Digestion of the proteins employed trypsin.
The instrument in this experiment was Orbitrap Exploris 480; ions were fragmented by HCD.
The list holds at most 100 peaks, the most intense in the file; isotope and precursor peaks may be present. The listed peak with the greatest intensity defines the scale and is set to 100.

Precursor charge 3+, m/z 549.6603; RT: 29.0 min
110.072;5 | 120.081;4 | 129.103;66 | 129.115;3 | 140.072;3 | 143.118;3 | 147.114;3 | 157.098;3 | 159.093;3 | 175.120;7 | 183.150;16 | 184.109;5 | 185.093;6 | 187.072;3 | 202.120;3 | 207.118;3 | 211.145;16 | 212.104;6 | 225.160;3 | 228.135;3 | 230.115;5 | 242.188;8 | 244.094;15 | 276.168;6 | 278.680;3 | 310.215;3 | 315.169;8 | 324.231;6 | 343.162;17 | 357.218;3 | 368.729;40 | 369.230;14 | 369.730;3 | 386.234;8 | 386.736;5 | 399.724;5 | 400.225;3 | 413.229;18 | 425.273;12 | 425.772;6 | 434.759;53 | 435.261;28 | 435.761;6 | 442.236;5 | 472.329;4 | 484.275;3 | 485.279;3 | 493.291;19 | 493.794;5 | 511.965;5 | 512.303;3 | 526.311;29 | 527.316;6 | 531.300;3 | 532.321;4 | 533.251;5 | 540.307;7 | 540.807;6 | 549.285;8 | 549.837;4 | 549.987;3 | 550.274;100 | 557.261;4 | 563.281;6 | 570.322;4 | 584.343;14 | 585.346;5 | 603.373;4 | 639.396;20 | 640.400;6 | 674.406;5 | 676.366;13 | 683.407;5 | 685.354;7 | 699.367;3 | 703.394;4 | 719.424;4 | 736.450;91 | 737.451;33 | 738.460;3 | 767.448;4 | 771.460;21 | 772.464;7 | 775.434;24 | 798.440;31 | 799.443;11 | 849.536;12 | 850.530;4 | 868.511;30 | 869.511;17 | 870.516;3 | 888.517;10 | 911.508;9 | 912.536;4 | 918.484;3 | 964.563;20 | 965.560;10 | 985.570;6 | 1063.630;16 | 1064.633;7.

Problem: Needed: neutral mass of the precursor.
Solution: 1645.959 Da, the result of (m/z minus 1.00728) times 3.

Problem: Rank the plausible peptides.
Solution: LKDAGVVDLPLLHTR, probability 99%

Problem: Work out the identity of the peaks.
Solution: 175.120 y1 +R, 276.168 y2 +T, 413.229 y3 +H, 207.118 y3++, 526.311 y4 +L, 639.396 y5 +L, 736.450 y6 +P, 368.729 y6++, 849.536 y7 +L, 425.273 y7++, 964.563 y8 +D, 1063.630 y9 +V, 532.321 y9++, 703.394 y13++, 767.448 y14++ +K, 511.965 y14+++, 242.188 b2 +LK, 357.218 b3 +D, 584.343 b6 +AGV, 683.407 b7 +V, 798.440 b8 +D, 399.724 b8++, 719.424 y6-NH3, 225.160 b2-NH3, 129.103 int GV-CO, 157.098 int GV, 183.150 int LP-CO, 187.072 int DA, 211.145 int LP, 228.135 int AGV, 244.094 int DAG, 315.169 int KDA, 324.231 int LPL, 343.162 int DAGV, 110.072 imm. H, 129.115 imm. R, 369.230 y6++ iso1, 369.730 y6++ iso2, 400.225 b8++ iso1, 425.772 y7++ iso1, 512.303 y14+++ iso1, 527.316 y4 iso1, 585.346 b6 iso1, 640.400 y5 iso1, 737.451 y6 iso1, 738.460 y6 iso2, 799.443 b8 iso1, 965.560 y8 iso1, 1064.633 y9 iso1